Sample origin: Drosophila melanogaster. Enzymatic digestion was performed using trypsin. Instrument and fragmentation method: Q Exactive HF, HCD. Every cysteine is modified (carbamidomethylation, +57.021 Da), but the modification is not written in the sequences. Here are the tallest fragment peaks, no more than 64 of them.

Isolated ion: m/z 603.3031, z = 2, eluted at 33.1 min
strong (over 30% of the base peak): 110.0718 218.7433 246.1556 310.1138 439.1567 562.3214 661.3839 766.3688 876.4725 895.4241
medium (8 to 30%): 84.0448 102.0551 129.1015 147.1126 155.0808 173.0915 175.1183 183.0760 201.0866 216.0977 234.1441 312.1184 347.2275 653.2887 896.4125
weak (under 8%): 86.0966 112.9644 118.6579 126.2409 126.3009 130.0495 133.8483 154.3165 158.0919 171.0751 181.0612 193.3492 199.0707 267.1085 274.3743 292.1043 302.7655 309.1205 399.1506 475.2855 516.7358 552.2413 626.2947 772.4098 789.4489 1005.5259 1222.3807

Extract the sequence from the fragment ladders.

The 2+ precursor ion, m/z 603.3031, has neutral mass 1204.592 Da.

y series, read from the C-terminus, starting from water plus a proton (19.018):
y1 147.1126: +128.0948 = K
y2 234.1441: +87.0315 = S
y3 347.2275: +113.0834 = L/I
y4 475.2855: +128.0580 = Q
y5 562.3214: +87.0359 = S
y6 661.3839: +99.0625 = V
y7 789.4489: +128.0650 = Q
y8 876.4725: +87.0236 = S
y9 1005.5259: +129.0534 = E
Last y ion to whole peptide (MH+): 200.07 = perhaps A + E (order unknown)

Result: [200.07 Da]ESQVSQLSK, incomplete where a mass is shown. L = Leu or Ile.

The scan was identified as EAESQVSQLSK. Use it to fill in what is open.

EA weighs 200.080, for the gap of 200.07.
Peptide mass: 1204.594 Da (calculated).

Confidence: 99%
Explained peaks:
- 562.3214: y5
- 661.3839: y6
- 876.4725: y8
- 102.0551: a1
- 173.0915: a2
- 234.1441: y2
- 201.0866: b2
- 183.0760: b2-18
- 312.1184: b3-18
- 147.1126: y1
- 84.0448: immonium E-18
- 347.2275: y3
- 129.1015: y1-18
- 1005.5259: y9
- 399.1506: b4-18
- 789.4489: y7
- 772.4098: y7-17
- 475.2855: y4
- 86.0966: immonium L/I